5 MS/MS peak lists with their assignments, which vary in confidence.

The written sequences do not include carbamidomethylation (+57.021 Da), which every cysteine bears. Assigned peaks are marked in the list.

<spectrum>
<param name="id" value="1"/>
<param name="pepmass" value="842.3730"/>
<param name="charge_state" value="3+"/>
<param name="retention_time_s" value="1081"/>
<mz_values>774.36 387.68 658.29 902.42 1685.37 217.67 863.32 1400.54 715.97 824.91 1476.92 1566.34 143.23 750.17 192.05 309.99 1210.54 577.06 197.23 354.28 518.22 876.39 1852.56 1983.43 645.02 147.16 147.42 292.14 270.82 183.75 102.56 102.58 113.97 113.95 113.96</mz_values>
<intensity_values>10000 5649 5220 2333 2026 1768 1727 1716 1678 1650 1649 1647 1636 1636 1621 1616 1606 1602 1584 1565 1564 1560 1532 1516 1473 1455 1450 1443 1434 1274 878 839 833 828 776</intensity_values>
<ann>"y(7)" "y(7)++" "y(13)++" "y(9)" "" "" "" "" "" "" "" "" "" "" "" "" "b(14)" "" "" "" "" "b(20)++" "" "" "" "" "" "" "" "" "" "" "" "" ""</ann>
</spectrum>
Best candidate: GDAGPAGP[Oxidation]KGEP[Oxidation]GSP[Oxidation]GENGAP[Oxidation]GQM[Oxidation]GPR
Reliability: 0.15
Next best: GDAGP[Oxidation]AGPKGEP[Oxidation]GSP[Oxidation]GENGAP[Oxidation]GQM[Oxidation]GPR (prob. 0.10); GDAGPAGP[Oxidation]KGEP[Oxidation]GSP[Oxidation]GENGAP[Oxidation]GQMGP[Oxidation]R (prob. 0.05); GDAGP[Oxidation]AGPKGEP[Oxidation]GSP[Oxidation]GENGAP[Oxidation]GQMGP[Oxidation]R (prob. 0.05)
Same sequence; the site is what is uncertain.

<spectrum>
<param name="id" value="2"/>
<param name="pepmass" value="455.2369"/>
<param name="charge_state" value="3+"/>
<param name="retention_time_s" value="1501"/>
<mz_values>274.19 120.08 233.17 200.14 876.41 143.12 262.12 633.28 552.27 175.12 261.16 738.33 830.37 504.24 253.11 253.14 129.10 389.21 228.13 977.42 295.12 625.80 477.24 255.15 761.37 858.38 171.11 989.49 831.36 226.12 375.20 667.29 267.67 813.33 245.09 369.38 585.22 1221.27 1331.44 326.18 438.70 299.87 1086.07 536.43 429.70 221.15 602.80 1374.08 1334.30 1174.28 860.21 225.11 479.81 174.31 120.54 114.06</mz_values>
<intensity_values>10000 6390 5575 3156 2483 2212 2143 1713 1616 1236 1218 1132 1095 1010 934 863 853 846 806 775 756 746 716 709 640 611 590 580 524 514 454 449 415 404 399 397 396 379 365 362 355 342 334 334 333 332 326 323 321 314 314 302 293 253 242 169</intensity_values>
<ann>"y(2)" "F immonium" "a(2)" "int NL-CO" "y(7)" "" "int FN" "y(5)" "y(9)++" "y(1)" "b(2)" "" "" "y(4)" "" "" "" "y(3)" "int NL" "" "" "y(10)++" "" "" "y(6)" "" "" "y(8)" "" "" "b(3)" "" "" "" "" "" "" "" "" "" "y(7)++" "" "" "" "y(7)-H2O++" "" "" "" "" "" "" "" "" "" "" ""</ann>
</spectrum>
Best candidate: LFNLS[Formyl]KEDDVR
Reliability: 0.90
Intensity explained: 67%
Protein: Small ribosomal subunit protein eS6 (Rps6, P62754)

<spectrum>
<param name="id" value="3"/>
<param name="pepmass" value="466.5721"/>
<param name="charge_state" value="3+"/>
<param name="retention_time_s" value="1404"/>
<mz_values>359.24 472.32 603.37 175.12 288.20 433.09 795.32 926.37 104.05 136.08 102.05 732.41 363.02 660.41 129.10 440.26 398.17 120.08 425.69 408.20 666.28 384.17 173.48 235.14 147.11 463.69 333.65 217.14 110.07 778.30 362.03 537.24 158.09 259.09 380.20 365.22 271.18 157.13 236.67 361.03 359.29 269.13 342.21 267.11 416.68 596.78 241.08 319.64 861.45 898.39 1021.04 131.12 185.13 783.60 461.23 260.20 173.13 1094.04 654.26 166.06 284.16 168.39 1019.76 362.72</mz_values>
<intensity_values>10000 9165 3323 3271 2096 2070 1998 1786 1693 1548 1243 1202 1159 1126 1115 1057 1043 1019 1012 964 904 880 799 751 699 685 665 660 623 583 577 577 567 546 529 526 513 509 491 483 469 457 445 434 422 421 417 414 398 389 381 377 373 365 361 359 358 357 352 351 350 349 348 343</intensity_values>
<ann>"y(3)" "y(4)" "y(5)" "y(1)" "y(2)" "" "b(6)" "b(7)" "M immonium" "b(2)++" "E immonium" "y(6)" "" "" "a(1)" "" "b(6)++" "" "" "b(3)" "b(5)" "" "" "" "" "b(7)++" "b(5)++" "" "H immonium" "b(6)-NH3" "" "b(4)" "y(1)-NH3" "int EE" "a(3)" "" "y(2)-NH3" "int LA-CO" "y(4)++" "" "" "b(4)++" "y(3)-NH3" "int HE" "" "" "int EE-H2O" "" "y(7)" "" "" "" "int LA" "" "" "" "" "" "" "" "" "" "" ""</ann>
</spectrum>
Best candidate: K[Formyl]NHEEEMLALR
Reliability: 0.40
Next best: [Formyl]-KNHEEEMLALR (prob. 0.40)
Same sequence; the site is what is uncertain.

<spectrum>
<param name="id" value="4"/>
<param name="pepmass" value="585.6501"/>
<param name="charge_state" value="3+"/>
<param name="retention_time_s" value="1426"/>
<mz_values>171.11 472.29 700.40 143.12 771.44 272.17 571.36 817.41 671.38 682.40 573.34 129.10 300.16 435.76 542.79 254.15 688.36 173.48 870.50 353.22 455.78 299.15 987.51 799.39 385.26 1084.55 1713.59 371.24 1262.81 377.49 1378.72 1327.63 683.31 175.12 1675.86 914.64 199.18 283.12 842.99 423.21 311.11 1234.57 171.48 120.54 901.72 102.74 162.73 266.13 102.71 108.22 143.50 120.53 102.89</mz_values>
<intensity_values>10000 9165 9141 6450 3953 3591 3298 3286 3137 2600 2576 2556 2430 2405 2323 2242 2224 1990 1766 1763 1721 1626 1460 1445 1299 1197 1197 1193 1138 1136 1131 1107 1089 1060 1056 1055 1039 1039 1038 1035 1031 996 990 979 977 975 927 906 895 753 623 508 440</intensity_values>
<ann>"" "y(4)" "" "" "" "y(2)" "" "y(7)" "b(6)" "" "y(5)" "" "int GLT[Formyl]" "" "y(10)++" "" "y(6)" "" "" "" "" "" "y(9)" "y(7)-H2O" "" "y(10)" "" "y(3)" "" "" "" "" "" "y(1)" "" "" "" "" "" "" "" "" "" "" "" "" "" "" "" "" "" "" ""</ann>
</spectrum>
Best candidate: KGEKDIPGLT[Formyl]DTTVPR
Reliability: 0.90
Intensity explained: 31%
Protein: Small ribosomal subunit protein eS6 (Rps6, P62754)

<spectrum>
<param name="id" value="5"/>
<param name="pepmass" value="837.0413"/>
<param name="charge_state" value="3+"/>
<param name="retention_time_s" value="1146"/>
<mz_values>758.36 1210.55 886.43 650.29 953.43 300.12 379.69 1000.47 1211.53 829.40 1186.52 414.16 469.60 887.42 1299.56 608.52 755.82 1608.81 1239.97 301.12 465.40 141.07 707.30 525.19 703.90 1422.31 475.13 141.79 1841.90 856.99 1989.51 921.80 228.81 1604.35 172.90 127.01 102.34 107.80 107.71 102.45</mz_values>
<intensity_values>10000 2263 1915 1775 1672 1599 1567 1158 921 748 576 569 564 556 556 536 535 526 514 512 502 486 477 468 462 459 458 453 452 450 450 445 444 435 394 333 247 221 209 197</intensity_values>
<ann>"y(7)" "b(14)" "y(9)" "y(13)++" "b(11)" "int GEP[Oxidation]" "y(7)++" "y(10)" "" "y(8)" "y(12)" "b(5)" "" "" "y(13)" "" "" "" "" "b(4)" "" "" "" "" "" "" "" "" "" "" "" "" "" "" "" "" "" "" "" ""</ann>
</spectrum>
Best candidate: GDAGP[Oxidation]AGPKGEP[Oxidation]GSP[Oxidation]GENGAP[Oxidation]GQMGPR
Reliability: 0.30
Next best: GDAGP[Oxidation]AGPKGEP[Oxidation]GSP[Oxidation]GENGAPGQM[Oxidation]GPR (prob. 0.05)
Same sequence; the site is what is uncertain.

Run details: Taxon: Mus musculus. Fc blocking, bait-peroxidase complex binding, biotin-tyramide/H2O2 labelling, RIPA lysis, streptavidin bead capture, SDS-PAGE with silver staining, 5 gel areas excised, in-gel trypsin digestion, LC-MS/MS on Orbitrap Fusion. Proteolysis: trypsin. Fragmentation was carried out by HCD, with Orbitrap Fusion as the instrument.